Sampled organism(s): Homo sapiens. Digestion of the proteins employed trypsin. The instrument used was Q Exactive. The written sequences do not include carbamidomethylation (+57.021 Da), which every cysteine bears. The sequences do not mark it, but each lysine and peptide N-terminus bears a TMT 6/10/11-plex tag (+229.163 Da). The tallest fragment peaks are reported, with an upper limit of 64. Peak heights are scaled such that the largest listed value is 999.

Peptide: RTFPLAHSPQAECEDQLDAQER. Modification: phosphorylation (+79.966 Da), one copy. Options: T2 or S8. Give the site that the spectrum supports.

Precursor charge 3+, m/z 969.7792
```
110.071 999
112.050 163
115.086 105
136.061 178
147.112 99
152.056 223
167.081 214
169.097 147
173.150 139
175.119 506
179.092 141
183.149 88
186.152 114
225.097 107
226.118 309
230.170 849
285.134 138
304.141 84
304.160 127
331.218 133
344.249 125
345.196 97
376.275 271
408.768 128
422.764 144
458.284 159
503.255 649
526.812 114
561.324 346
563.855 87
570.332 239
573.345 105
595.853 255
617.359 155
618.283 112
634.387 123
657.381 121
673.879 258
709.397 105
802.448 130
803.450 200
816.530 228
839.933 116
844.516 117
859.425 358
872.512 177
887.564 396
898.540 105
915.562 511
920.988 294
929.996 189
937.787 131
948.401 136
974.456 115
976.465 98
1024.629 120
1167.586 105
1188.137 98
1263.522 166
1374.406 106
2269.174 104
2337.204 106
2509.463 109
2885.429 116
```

There is a fit between b5++ at 422.764, b6++ at 458.284 and b6+ at 915.562 and S8, and none between b5++ at 422.764, b6++ at 458.284 and b6+ at 915.562 and T2. The modification is assigned to S8: RTFPLAHS(ph)PQAECEDQLDAQER.

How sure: confident
Identified fragments: [(110.071, "imm. H"), (230.170, "cleaved tag"), (503.255, "y4+"), (915.562, "b6+"), (175.119, "y1+"), (887.564, "a6+"), (859.425, "y7+"), (561.324, "b8-H3PO4++"), (226.118, "internal-PQ"), (673.879, "b10-H3PO4++"), (816.530, "a5+"), (1263.522, "y10+"), (458.284, "b6++"), (617.359, "b3-NH3+"), (422.764, "b5++"), (304.160, "y2+"), (634.387, "b3+"), (844.516, "b5+"), (974.456, "y8+"), (526.812, "b7++"), (618.283, "y5+"), (709.397, "b11-H3PO4++"), (898.540, "b6-NH3+")]